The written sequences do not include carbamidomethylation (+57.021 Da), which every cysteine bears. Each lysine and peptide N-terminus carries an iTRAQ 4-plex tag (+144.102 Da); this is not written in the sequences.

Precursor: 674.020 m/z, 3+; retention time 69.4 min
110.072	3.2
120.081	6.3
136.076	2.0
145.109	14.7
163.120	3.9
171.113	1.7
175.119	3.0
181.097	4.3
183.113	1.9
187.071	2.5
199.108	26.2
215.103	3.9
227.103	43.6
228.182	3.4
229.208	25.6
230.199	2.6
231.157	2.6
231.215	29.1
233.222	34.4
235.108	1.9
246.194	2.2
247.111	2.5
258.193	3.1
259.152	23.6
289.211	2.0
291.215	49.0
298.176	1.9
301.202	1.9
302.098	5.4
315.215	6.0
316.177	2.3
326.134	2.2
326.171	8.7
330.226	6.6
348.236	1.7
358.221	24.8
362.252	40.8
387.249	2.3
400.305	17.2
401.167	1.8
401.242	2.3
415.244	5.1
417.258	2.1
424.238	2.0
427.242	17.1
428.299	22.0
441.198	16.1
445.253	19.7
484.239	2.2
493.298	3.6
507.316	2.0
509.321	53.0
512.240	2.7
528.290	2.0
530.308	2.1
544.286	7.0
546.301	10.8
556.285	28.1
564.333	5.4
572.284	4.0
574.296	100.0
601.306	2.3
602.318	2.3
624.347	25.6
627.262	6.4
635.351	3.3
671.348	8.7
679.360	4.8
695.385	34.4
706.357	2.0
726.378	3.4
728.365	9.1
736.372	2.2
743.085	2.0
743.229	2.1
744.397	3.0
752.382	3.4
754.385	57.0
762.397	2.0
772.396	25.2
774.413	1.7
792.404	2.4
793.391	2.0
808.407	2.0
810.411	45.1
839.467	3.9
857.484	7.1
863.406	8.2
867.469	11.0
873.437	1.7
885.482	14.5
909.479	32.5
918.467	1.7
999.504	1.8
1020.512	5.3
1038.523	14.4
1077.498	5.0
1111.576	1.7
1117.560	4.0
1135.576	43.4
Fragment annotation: 291.215 y1, 362.252 y2, 509.321 y3, 624.347 y4, 695.385 y5, 810.411 y6, 909.479 y7, 1038.523 y8, 1135.576 y9, 259.152 b1, 358.221 b2, 445.253 b3, 574.296 b4, 671.348 b5, 772.396 b6, 885.482 b7, 1111.576 b9, 792.404 y6-H2O, 793.391 y6-NH3, 1020.512 y8-H2O, 1117.560 y9-H2O, 427.242 b3-H2O, 556.285 b4-H2O, 754.385 b6-H2O, 867.469 b7-H2O, 231.157 a1, 330.226 a2, 417.258 a3, 546.301 a4, 744.397 a6, 857.484 a7, 171.113 int. PT-CO, 181.097 int. PT-H2O, 187.071 int. DA, 199.108 int. PT, 215.103 int. VD, 227.103 int. EP, 302.098 int. DAD, 326.171 int. PEV, 401.167 int. VDAD, 441.198 int. PEVD, 627.262 int. PEVDAD, 120.081 Imm-F, 145.109 tag ion
Proposed peptides:
1. NVSEPTLPEVDADFAK [high, 99%]
Molecular formula: C84[13C]6H142N20[15N]2O30; Monoisotopic mass: 2019.0404 Da; Matched intensity: 75%; Protein: Trigger factor (tig, Q5F915); Taxon: Neisseria gonorrhoeae; Precursor neutral mass: 2019.038 Da; Peptide ends: one end was not made by the enzyme; Residues whose order the peaks leave open: none

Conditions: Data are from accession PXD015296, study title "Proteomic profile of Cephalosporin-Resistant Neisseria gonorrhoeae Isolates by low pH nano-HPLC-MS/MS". Source species: Neisseria gonorrhoeae. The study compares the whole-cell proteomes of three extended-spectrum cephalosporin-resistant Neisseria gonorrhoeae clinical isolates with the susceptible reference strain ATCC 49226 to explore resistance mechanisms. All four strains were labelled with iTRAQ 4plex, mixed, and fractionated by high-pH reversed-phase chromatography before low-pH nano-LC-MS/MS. The sample: material: cells; medium: GC agar; time: 20 h growth; extract: whole-cell lysate, tryptic peptides; itraq channels: reference strain ATCC 49226 (114) and three cephalosporin-resistant clinical isolates (115, 116, 117). Protease: trypsin. Instrument of acquisition: Q Exactive.